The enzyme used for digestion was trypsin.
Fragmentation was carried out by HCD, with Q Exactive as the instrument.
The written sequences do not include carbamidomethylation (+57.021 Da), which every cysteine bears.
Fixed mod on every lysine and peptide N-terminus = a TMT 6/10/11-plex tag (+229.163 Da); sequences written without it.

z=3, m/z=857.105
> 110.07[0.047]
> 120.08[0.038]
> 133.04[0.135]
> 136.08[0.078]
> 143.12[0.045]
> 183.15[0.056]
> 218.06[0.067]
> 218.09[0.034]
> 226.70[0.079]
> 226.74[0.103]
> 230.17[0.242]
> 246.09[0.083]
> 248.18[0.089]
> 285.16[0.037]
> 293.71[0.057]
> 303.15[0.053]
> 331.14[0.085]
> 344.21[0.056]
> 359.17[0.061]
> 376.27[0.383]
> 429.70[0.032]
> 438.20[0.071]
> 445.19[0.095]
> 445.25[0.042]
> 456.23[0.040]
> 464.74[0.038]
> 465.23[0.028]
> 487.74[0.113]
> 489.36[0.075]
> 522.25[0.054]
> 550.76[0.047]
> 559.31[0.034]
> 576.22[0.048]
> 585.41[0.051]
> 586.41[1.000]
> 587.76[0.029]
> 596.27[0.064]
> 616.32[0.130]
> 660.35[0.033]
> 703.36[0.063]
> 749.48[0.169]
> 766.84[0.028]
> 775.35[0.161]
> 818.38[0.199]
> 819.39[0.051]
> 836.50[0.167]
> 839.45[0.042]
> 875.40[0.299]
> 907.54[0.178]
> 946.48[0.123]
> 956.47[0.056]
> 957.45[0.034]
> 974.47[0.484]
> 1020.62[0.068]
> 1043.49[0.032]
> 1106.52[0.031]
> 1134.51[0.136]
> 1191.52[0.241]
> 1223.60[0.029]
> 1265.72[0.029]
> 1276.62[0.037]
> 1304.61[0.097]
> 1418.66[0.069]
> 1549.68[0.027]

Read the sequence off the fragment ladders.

The precursor's neutral mass is 2568.293 Da, given m/z 857.105 and charge 3+.

Stepping through the y ions from the C-terminus, beginning from water plus a proton (19.018):
y1 376.27: +357.25 = K(+229.16)
y2 489.36: +113.09 = L/I
y3 586.41: +97.05 = P
y4 749.48: +163.07 = Y
y5 836.50: +87.02 = S
y6 907.54: +71.04 = A
y7 1020.62: +113.08 = L/I
y9 1265.72: +245.10 = tentatively M + N, order unknown
End of the y ladder to MH+: 1303.58 = unidentified residues

Reading from the N-terminal end, the b series starts at a proton (1.007):
b1 344.21: +343.20 = N with the terminal +229.16
b2 445.25: +101.04 = T
b4 616.32: +171.07 = tentatively G + N, order unknown
b5 703.36: +87.04 = S
b6 818.38: +115.02 = D
b7 875.40: +57.02 = G
b8 974.47: +99.07 = V
b9 1134.51: +160.04 = C(+57.02)
b10 1191.52: +57.01 = G
b11 1304.61: +113.09 = L/I
b12 1418.66: +114.05 = N

Joining the ladders at b 1418.66 and y 1020.62: 131.03 = M

That gives NT<171.07>SDGVCGLNMLASYPLK; these steps do not settle the rest. L stands for leucine or isoleucine, which have the same mass.

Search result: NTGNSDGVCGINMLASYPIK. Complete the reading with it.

171.07 = GN (calculated 171.064)
The whole peptide comes to 2568.308 Da, against 2568.293 measured.

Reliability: high, 99%
Labelled peaks:
133.04: Imm-C(cam)
136.08: Imm-Y
218.06: int(CG)
218.09: int(NM-CO)
230.17: intact tag
246.09: int(NM)
285.16: int(GIN)
293.71: y3^2
331.14: int(CGI)
344.21: b1
359.17: int(INM)
376.27: y1
445.19: int(CGIN)
445.25: b2
489.36: y2
586.41: y3
616.32: b4
703.36: b5
749.48: y4
818.38: b6
819.39: b6 13C
836.50: y5
839.45: y13-NH3^2
875.40: b7
907.54: y6
946.48: a8
956.47: b8-H2O
957.45: b8-NH3
974.47: b8
1020.62: y7
1106.52: a9
1134.51: b9
1191.52: b10
1265.72: y9
1276.62: a11
1304.61: b11
1418.66: b12
1549.68: b13